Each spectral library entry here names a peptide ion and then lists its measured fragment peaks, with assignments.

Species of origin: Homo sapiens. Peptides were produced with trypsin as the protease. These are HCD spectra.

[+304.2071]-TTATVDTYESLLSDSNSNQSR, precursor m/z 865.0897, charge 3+
110.071 64
110.492 45
136.075 999 Y immonium
173.128 95 internal TV-CO
175.119 135 y1
189.087 53 internal DT-CO
199.071 99 internal DT-H2O
201.123 90 internal TV
215.102 50 internal VD
217.082 82 internal DT
237.123 116 internal TY-CO
262.151 113 y2
265.118 92 internal TY
293.113 128 internal YE
298.139 88 internal TVD-H2O
305.215 46 cleaved tag
316.150 96 internal TVD
331.196 101
340.201 89
362.134 232 internal DTY-H2O
380.145 48 internal DTY
380.730 256
389.736 101
390.209 48 y3
406.263 105 b1
438.243 96
447.250 91
451.321 81
488.767 205
497.772 269
504.251 85 y4
507.310 67 b2
556.301 90
570.298 193
578.347 327 b3
591.282 120 y5
661.384 230 b4-H2O
679.394 596 b4
688.361 71
705.325 121 y6
752.357 102
760.452 108 b5-H2O
773.446 50
775.333 59 y7-NH3
778.462 420 b5
792.357 543 y7
801.441 47
893.489 578 b6
907.384 353 y8
950.518 78
976.407 89 y9-H2O
976.524 428 b7-H2O
977.398 113 y9-NH3
994.418 912 y9
994.541 510 b7
1089.489 71 y10-H2O
1090.478 96 y10-NH3
1107.499 587 y10
1157.598 67 b8
1220.583 96 y11
1286.639 57 b9
1307.616 180 y12
1355.663 152 b10-H2O
1436.658 71 y13
ID confidence: 99%

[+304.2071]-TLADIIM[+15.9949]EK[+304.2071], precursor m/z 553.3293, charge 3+
110.071 165
120.081 38
136.075 22
148.345 13
179.564 13
180.102 73
187.071 25 internal AD
187.390 14
201.123 20
227.749 28
230.173 24
233.183 16
255.146 20
261.126 26 internal IM[+15.9949]
277.085 15 internal M[+15.9949]E
295.677 15
295.697 18
305.218 45 cleaved tag
332.205 83 y3-CH4SO++
362.238 23
364.204 34 y3++
370.032 16
388.290 32
388.747 28
404.285 15
406.264 64 b1
418.301 20
423.647 19
450.320 16
451.322 262 y1
481.311 20
509.305 95
517.372 17
518.441 13
519.348 94 b2
549.087 15
562.354 40 y2-H2O
577.358 14
580.365 227 y2
590.390 91 b3
594.396 21
615.367 26
622.387 71
636.378 41
646.387 19
663.401 200 y3-CH4SO
680.427 16
691.380 14
700.657 15
704.409 34
705.332 21
705.412 999 b4
708.489 15
727.400 131 y3
776.487 24 y4-CH4SO
785.469 55
790.502 62 a5
818.496 320 b5
840.481 21 y4
854.495 16
900.495 46
931.581 30 b6
1027.702 14
1037.558 32
ID confidence: 99%

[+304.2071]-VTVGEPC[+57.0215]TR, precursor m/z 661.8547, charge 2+
112.087 46 R-NH3 immonium
115.087 65
116.578 42
158.092 66 y1-NH3
175.119 325 y1
206.683 43
218.799 47
227.756 145
230.095 67
230.170 144
232.560 47
233.180 72
244.896 40
258.090 185
276.166 75 y2
304.230 51
305.215 184 cleaved tag
359.138 46 internal PC[+57.0215]T
376.164 52
376.289 152 a1
404.283 352 b1
419.170 74 y3-NH3
433.272 62
442.238 57
487.320 61 b2-H2O
505.330 172 b2
516.222 454 y4-NH3
533.249 999 y4
548.295 64
549.285 155
604.399 107 b3
605.320 122
634.345 135
702.297 54
719.312 129 y6
762.469 110 a5
790.461 436 b5
818.382 72 y7
919.428 333 y8
1018.489 58
1071.557 53
1090.534 141
1093.533 103
1144.542 164
1146.567 45
1149.553 144
1160.567 271
1161.566 784
1162.566 928
1165.576 698
1167.584 715
1189.556 49
1289.771 52
ID confidence: 99%